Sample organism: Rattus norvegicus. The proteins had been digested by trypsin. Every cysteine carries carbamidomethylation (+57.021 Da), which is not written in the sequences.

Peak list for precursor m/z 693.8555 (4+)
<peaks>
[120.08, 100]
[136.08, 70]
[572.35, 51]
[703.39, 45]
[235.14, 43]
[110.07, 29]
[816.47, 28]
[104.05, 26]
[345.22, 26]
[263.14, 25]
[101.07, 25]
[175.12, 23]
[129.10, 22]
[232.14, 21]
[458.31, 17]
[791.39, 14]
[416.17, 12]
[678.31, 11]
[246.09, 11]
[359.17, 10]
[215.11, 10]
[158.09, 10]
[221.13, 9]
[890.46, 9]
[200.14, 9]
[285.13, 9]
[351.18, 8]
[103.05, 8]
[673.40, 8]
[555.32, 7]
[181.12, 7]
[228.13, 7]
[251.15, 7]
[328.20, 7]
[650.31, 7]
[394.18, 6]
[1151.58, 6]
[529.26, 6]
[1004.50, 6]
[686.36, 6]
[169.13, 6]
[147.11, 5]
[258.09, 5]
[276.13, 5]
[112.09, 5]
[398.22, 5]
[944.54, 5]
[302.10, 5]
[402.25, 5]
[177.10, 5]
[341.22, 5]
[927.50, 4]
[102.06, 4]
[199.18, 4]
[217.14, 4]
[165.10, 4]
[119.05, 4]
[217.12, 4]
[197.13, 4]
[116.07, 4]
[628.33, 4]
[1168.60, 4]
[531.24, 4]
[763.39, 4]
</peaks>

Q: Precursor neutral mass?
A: The calculation (m/z − 1.00728) × 4 returns 2771.393 Da.

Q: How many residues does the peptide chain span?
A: It contains 23 residues.

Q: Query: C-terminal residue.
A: It is arginine (R).

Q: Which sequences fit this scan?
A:
#1 YVMFHLVNFKDGETFQLMNLLGR (confidence 99%)

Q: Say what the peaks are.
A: 101.07 imm Q; 102.06 imm E; 104.05 imm M; 110.07 imm H; 112.09 imm R-NH3; 120.08 imm F; 136.08 imm Y; 158.09 y_1-NH3; 175.12 y_1; 200.14 int NL-CO; 215.11 y_2-NH3; 228.13 int NL; 232.14 y_2; 235.14 a_2; 246.09 int MN; 251.15 int HL; 263.14 b_2; 276.13 int FQ; 285.13 int FH; 302.10 int DGE; 328.20 y_3-NH3; 341.22 int NLL; 345.22 y_3; 359.17 int LMN; 394.18 b_3; 398.22 int FHL; 416.17 int MFH; 458.31 y_4; 529.26 int MFHL; 555.32 y_5-NH3; 572.35 y_5; 650.31 a_5; 678.31 b_5; 686.36 y_6-NH3; 703.39 y_6; 763.39 a_6; 791.39 b_6; 816.47 y_7; 890.46 b_7; 927.50 y_8-NH3; 944.54 y_8; 1004.50 b_8; 1151.58 b_9

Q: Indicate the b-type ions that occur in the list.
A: b2, b3, b5, b6, b7, b8 and b9.

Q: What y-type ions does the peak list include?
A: y1, y2, y3, y4, y5, y6, y7 and y8.